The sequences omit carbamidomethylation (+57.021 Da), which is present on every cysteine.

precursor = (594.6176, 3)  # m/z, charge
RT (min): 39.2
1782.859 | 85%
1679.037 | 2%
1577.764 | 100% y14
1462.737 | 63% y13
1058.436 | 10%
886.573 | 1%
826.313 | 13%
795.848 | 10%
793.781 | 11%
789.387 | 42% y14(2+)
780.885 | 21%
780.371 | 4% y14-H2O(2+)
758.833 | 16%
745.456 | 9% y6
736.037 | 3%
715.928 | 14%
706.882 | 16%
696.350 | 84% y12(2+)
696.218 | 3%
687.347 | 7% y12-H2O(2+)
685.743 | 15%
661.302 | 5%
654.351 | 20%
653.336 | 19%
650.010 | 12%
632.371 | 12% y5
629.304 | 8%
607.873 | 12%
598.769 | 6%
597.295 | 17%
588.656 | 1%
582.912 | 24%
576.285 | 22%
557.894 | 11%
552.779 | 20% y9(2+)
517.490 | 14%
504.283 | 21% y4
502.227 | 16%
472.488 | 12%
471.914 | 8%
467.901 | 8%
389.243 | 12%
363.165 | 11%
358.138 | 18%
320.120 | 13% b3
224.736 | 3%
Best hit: GFDASLSEDDIKN(deam)TLR
Estimated confidence: almost certain
Modifications: deamidation on N13
Error: -9.5 ppm
Explained intensity: 44%
Observed mass: 1780.831 Da
Residues whose order the peaks leave open: G1-F2, S5-S7, E8-D10, N13-R16

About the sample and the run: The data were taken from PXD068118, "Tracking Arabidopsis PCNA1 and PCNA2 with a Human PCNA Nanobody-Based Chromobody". The sample was sourced from Arabidopsis thaliana. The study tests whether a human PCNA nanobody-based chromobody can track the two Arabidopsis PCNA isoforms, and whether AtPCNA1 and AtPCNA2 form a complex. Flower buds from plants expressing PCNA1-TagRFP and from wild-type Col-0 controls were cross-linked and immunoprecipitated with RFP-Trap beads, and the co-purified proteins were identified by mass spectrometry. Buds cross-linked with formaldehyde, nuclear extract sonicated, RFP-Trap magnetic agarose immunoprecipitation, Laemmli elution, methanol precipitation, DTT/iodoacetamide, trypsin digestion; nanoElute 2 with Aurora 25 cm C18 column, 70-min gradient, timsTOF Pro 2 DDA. Experimental condition: material: flower buds; genotype: pPCNA1-PCNA1-TagRFP expressing; treatment: pull-down with RFP-Trap; extract: formaldehyde cross-linked RFP-Trap immunoprecipitate. Proteolysis was carried out with trypsin. Instrument for these spectra: timsTOF Pro 2.